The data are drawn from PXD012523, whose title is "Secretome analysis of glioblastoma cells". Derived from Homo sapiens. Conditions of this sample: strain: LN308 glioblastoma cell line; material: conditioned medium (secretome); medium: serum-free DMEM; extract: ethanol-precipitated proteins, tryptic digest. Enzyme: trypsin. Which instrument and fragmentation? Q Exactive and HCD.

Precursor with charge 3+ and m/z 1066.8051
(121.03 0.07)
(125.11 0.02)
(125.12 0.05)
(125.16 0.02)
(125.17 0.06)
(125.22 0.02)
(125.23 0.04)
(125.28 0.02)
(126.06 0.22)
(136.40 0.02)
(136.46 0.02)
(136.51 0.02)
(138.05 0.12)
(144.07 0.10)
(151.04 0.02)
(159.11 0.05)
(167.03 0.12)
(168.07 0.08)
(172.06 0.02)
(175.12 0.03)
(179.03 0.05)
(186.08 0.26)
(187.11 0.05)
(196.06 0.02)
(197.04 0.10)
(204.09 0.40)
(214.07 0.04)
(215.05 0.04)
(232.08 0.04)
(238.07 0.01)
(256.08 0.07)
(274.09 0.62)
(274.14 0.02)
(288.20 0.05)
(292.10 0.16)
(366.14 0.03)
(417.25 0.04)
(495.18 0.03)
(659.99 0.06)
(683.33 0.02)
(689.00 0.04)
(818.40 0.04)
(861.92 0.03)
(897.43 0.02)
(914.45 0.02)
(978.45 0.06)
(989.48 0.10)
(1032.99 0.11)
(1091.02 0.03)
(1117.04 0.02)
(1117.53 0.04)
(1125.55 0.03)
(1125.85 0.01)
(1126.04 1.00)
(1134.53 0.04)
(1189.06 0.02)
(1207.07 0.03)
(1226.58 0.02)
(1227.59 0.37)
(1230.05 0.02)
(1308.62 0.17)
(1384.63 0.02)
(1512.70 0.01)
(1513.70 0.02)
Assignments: y1 +R 175.12, y2 +L 288.20, y3 +E 417.25, y13 2+ 818.40, y14 2+ +S 861.92, y15 2+ +A 897.43, y17 2+ +PS 989.48, y17 3+ 659.99, y18 2+ +S 1032.99, y18 3+ 689.00, b2 +SV 187.11, b3 +S 274.14, a2 159.11, HexNAc fragment oxonium 138.05, HexNAc fragment oxonium 144.07, HexNAc-2H2O oxonium 168.07, HexNAc-H2O oxonium 186.08, HexNAc oxonium 204.09, NeuAc-H2O oxonium 274.09, NeuAc oxonium 292.10, HexHexNAc oxonium 366.14, Y0 2+ 1126.04, Y1 2+ 1227.59
Plausible peptides:
1. SVSPSASPVVC[Carbamidomethyl]YQSNRDELR + O-linked sugar of composition HexNAc1Hex1NeuAc2 (+947.323 Da) (site open) (90%)
Precursor neutral mass: 3197.393 Da